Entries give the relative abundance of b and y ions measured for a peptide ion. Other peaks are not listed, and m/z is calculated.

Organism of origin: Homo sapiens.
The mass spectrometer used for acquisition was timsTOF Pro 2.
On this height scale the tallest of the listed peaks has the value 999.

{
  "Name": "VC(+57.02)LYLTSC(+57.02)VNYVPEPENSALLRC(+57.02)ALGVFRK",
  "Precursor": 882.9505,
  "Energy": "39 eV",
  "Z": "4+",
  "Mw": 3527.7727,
  "data": {"260.106": [285, "b2+"], "373.190": [165, "b3+"], "536.254": [181, "b4+"], "649.338": [372, "b5+"], "750.385": [172, "b6+"], "802.956": [337, "y14++"], "837.417": [127, "b7+"], "916.004": [375, "y16++"], "980.525": [247, "y17++"], "997.448": [139, "b8+"], "1029.052": [999, "y18++"], "1078.586": [285, "y19++"], "1096.517": [122, "b9+"], "1160.118": [193, "y20++"], "1210.559": [391, "b10+"], "1217.139": [196, "y21++"], "1373.623": [127, "b11+"], "1472.691": [24, "b12+"]}
}

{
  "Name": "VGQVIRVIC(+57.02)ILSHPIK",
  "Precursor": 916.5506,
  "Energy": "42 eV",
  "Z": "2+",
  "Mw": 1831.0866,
  "data": {"357.250": [999, "y3+"], "494.309": [689, "y4+"], "581.341": [613, "y5+"], "694.425": [721, "y6+"], "967.539": [322, "y8+"], "1080.623": [259, "y9+"], "1338.793": [468, "b12+"], "1475.852": [139, "b13+"]}
}

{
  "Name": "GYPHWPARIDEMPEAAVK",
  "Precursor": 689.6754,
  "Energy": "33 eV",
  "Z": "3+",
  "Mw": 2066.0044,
  "data": {"318.145": [245, "b3+"], "388.255": [223, "y4+"], "455.204": [412, "b4+"], "551.776": [365, "y10++"], "614.351": [198, "y6+"], "641.283": [607, "b5+"], "665.345": [395, "y12++"], "713.872": [999, "y13++"], "727.338": [125, "b12++"], "738.336": [353, "b6+"], "745.391": [225, "y7+"], "806.911": [635, "y14++"], "840.385": [209, "b14++"], "874.434": [237, "y8+"], "875.441": [456, "y15++"], "875.904": [359, "b15++"], "911.422": [306, "b16++"], "923.967": [220, "y16++"], "960.957": [281, "b17++"], "1102.545": [186, "y10+"]}
}

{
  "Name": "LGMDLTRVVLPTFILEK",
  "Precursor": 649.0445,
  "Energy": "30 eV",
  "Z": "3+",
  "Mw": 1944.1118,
  "data": {"302.153": [380, "b3+"], "389.239": [411, "y3+"], "417.180": [699, "b4+"], "424.250": [999, "y7++"], "443.744": [447, "b8++"], "493.279": [882, "b9++"], "502.324": [625, "y4+"], "530.264": [680, "b5+"], "649.392": [588, "y5+"], "708.435": [595, "y12++"], "750.440": [711, "y6+"], "822.490": [901, "y14++"], "847.492": [864, "y7+"], "886.482": [956, "b8+"], "888.010": [723, "y15++"], "916.521": [895, "y16++"], "960.576": [460, "y8+"], "985.550": [319, "b9+"], "1059.645": [576, "y9+"], "1098.634": [631, "b10+"]}
}

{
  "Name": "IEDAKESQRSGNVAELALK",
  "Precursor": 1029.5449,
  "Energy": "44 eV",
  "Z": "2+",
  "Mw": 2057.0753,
  "data": {"243.134": [759, "b2+"], "331.234": [744, "y3+"], "429.198": [518, "b4+"], "444.318": [999, "y4+"], "857.509": [489, "y8+"], "1001.563": [175, "y10+"], "1315.624": [306, "b12+"]}
}

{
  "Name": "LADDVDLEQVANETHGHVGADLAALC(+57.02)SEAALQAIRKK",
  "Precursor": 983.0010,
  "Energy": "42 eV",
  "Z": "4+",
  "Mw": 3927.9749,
  "data": {"300.155": [786, "b3+"], "415.182": [716, "b4+"], "431.309": [696, "y3+"], "514.251": [142, "b5+"], "544.393": [638, "y4+"], "564.348": [548, "y10++"], "615.430": [612, "y5+"], "629.278": [999, "b6+"], "742.362": [799, "b7+"], "779.940": [748, "y14++"], "815.459": [696, "y15++"], "854.395": [374, "b16++"], "856.573": [348, "y7+"], "871.404": [264, "b8+"], "872.001": [516, "y16++"], "922.924": [831, "b17++"], "927.610": [354, "y8+"], "972.458": [354, "b18++"], "993.544": [548, "y19++"], "998.647": [728, "y9+"], "1000.969": [722, "b19++"], "1043.078": [554, "y20++"], "1094.001": [825, "b21++"], "1098.531": [638, "b10+"], "1111.607": [702, "y21++"], "1169.568": [503, "b11+"], "1186.062": [735, "b23++"], "1214.722": [419, "y11+"], "1323.693": [483, "y25++"], "1401.654": [393, "b27++"], "1412.654": [535, "b13+"], "1416.233": [509, "y27++"]}
}

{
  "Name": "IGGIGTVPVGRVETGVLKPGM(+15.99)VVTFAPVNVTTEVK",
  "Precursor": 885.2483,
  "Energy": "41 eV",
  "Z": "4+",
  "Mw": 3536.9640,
  "data": {"228.134": [297, "b3+"], "246.181": [79, "y2+"], "341.218": [384, "b4+"], "375.224": [45, "y3+"], "398.240": [253, "b5+"], "445.253": [55, "y8++"], "476.271": [104, "y4+"], "493.779": [447, "y9++"], "499.287": [109, "b6+"], "504.303": [91, "b11++"], "529.298": [111, "y10++"], "553.838": [90, "b12++"], "577.319": [150, "y5+"], "598.356": [363, "b7+"], "602.832": [31, "y11++"], "618.359": [78, "b13++"], "653.356": [98, "y12++"], "668.883": [77, "b14++"], "676.388": [190, "y6+"], "695.409": [135, "b8+"], "697.394": [83, "b15++"], "702.890": [61, "y13++"], "746.928": [68, "b16++"], "790.430": [248, "y7+"], "794.477": [95, "b9+"], "803.470": [58, "b17++"], "851.499": [89, "b10+"], "867.517": [41, "b18++"], "889.499": [108, "y8+"], "902.979": [125, "y17++"], "916.044": [110, "b19++"], "944.554": [98, "b20++"], "967.027": [78, "y18++"], "986.552": [999, "y9+"], "1007.600": [45, "b11+"], "1018.072": [81, "b21++"], "1023.569": [72, "y19++"], "1057.589": [404, "y10+"], "1067.606": [192, "b22++"], "1073.103": [76, "y20++"], "1101.614": [82, "y21++"], "1106.668": [18, "b12+"], "1117.141": [100, "b23++"], "1152.138": [51, "y22++"], "1167.664": [50, "b24++"], "1204.657": [95, "y11+"], "1216.659": [71, "y23++"], "1235.711": [50, "b13+"], "1241.198": [146, "b25++"], "1266.193": [41, "y24++"], "1276.717": [128, "b26++"], "1305.705": [75, "y12+"], "1336.758": [31, "b14+"], "1372.754": [57, "y26++"], "1374.778": [55, "b28++"], "1393.780": [31, "b15+"], "1404.773": [46, "y13+"], "1492.848": [74, "b16+"], "1503.842": [41, "y14+"], "1650.877": [44, "y15+"]}
}

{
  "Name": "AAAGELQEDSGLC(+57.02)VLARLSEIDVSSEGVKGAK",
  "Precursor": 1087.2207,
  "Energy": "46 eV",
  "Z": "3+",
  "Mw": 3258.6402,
  "data": {"400.183": [554, "b5+"], "502.335": [527, "y5+"], "513.267": [431, "b6+"], "641.325": [698, "b7+"], "688.399": [821, "y7+"], "770.368": [349, "b8+"], "775.431": [581, "y8+"], "862.463": [835, "y9+"], "873.473": [999, "y17++"], "885.395": [561, "b9+"], "961.531": [616, "y10+"], "971.489": [807, "b19++"], "972.427": [397, "b10+"], "1029.448": [493, "b11+"], "1076.558": [568, "y11+"], "1142.532": [280, "b12+"], "1144.618": [472, "y22++"], "1188.134": [766, "y23++"], "1189.642": [445, "y12+"], "1199.600": [459, "b23++"], "1243.116": [691, "b24++"], "1245.647": [554, "y24++"], "1318.685": [520, "y13+"], "1374.198": [746, "y26++"], "1401.631": [233, "b14+"], "1430.740": [588, "y27++"]}
}

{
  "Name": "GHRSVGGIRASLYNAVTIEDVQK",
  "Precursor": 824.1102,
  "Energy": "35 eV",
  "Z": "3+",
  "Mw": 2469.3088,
  "data": {"275.171": [588, "y2+"], "374.240": [705, "y3+"], "537.289": [441, "b5+"], "596.339": [551, "b12++"], "677.871": [999, "b13++"], "734.892": [786, "b14++"], "832.441": [771, "y7+"], "870.469": [830, "b17++"], "991.532": [441, "b19++"], "991.554": [757, "b10+"], "1049.045": [558, "b20++"], "1060.571": [176, "y20++"], "1098.580": [478, "b21++"], "1162.609": [617, "b22++"]}
}

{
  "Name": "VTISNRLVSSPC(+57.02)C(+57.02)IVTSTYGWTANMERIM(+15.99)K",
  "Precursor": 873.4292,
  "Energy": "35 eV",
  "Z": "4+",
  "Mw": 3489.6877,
  "data": {"392.737": [648, "b7++"], "401.239": [285, "b4+"], "485.788": [477, "b9++"], "529.304": [314, "b10++"], "577.830": [330, "b11++"], "657.845": [249, "b12++"], "671.383": [277, "b6+"], "692.376": [224, "y5+"], "737.861": [41, "b13++"], "758.358": [294, "y12++"], "784.468": [371, "b7+"], "794.403": [457, "b14++"], "823.416": [510, "y6+"], "843.937": [449, "b15++"], "852.398": [347, "y14++"], "883.536": [294, "b8+"], "894.461": [383, "b16++"], "902.921": [404, "y15++"], "937.459": [265, "y7+"], "952.456": [999, "y16++"], "970.568": [318, "b9+"], "988.501": [261, "b18++"], "1008.998": [379, "y17++"], "1057.600": [387, "b10+"], "1089.013": [102, "y18++"], "1098.543": [457, "b20++"], "1109.544": [192, "y9+"], "1154.653": [98, "b11+"], "1217.555": [371, "y20++"], "1304.587": [98, "y22++"], "1314.683": [228, "b12+"], "1352.645": [310, "y11+"]}
}

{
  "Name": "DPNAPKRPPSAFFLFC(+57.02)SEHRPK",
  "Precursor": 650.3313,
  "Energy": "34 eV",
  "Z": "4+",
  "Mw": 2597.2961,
  "data": {"390.212": [800, "b7++"], "530.753": [378, "y8++"], "530.780": [602, "b10++"], "537.326": [359, "y4+"], "566.299": [512, "b11++"], "587.295": [999, "y9++"], "623.315": [583, "b6+"], "660.830": [993, "y10++"], "666.368": [403, "y5+"], "753.400": [749, "y6+"], "769.882": [64, "y12++"], "769.909": [781, "b14++"], "843.444": [493, "b15++"], "910.451": [583, "y15++"], "913.431": [762, "y7+"], "966.975": [525, "b17++"], "1060.499": [397, "y8+"]}
}

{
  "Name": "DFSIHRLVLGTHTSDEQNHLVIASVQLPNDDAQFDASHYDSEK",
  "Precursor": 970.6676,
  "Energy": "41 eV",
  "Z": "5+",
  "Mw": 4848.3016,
  "data": {"276.155": [79, "y2+"], "468.707": [889, "y8++"], "478.214": [841, "y4+"], "484.769": [724, "b8++"], "641.278": [165, "y5+"], "778.337": [165, "y6+"], "865.369": [661, "y7+"], "919.877": [590, "y16++"], "976.419": [417, "y17++"], "1040.448": [999, "y18++"], "1051.433": [378, "y9+"], "1089.982": [228, "y19++"], "1133.498": [795, "y20++"], "1169.017": [692, "y21++"], "1225.559": [913, "y22++"], "1275.093": [464, "y23++"]}
}

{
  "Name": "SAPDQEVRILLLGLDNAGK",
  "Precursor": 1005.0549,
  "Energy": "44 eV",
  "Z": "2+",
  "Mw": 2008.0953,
  "data": {"389.214": [944, "y4+"], "504.241": [772, "y5+"], "617.325": [999, "y6+"], "628.257": [354, "b6+"], "674.347": [681, "y7+"], "787.431": [590, "y8+"], "1109.595": [799, "b10+"], "1222.679": [963, "b11+"], "1335.763": [472, "b12+"], "1392.785": [381, "b13+"], "1620.896": [336, "b15+"]}
}